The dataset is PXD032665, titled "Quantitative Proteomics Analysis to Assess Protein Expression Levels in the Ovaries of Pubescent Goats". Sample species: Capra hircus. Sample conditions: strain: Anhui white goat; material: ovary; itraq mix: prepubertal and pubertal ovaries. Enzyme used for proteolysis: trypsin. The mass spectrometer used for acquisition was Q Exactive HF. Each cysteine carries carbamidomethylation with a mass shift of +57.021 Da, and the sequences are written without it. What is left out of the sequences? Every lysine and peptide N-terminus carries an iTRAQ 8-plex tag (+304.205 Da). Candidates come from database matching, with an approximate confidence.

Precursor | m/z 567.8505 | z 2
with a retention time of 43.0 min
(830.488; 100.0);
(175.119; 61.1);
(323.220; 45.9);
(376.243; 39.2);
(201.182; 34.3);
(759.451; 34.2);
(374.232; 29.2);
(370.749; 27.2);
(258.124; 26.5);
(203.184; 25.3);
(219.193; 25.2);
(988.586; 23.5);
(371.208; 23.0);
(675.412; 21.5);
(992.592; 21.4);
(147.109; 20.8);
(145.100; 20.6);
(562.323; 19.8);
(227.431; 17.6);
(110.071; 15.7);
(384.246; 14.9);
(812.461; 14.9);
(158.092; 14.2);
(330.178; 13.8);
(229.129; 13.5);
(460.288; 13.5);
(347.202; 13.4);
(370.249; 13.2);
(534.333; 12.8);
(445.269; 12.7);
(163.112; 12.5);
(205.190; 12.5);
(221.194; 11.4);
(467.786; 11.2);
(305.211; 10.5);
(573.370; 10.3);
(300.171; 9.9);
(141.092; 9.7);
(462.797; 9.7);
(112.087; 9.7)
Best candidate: AWLITAR (confidence 98%)
Modified residues: only the fixed ones
Elemental formula: C46[13C]7H87N14[15N]O12
Calculated monoisotopic mass: 1133.6864 Da
Error: +0.1 ppm
From protein: Integrator complex subunit 10 (INTS10, A0A452DKX5)
Position in protein: 27-33
Annotation:
(830.488; 100.0) "n/a";
(175.119; 61.1) "y1";
(323.220; 45.9) "n/a";
(376.243; 39.2) "b1";
(201.182; 34.3) "n/a";
(759.451; 34.2) "y6";
(374.232; 29.2) "n/a";
(370.749; 27.2) "n/a";
(258.124; 26.5) "n/a";
(203.184; 25.3) "n/a";
(219.193; 25.2) "n/a";
(988.586; 23.5) "n/a";
(371.208; 23.0) "n/a";
(675.412; 21.5) "b3";
(992.592; 21.4) "n/a";
(147.109; 20.8) "n/a";
(145.100; 20.6) "n/a";
(562.323; 19.8) "b2";
(227.431; 17.6) "n/a";
(110.071; 15.7) "n/a";
(384.246; 14.9) "n/a";
(812.461; 14.9) "n/a";
(158.092; 14.2) "y1-NH3";
(330.178; 13.8) "y3-NH3";
(229.129; 13.5) "y2-NH3";
(460.288; 13.5) "y4";
(347.202; 13.4) "y3";
(370.249; 13.2) "n/a";
(534.333; 12.8) "a2";
(445.269; 12.7) "n/a";
(163.112; 12.5) "n/a";
(205.190; 12.5) "n/a";
(221.194; 11.4) "n/a";
(467.786; 11.2) "n/a";
(305.211; 10.5) "whole tag";
(573.370; 10.3) "y5";
(300.171; 9.9) "n/a";
(141.092; 9.7) "n/a";
(462.797; 9.7) "n/a";
(112.087; 9.7) "imm. R-NH3"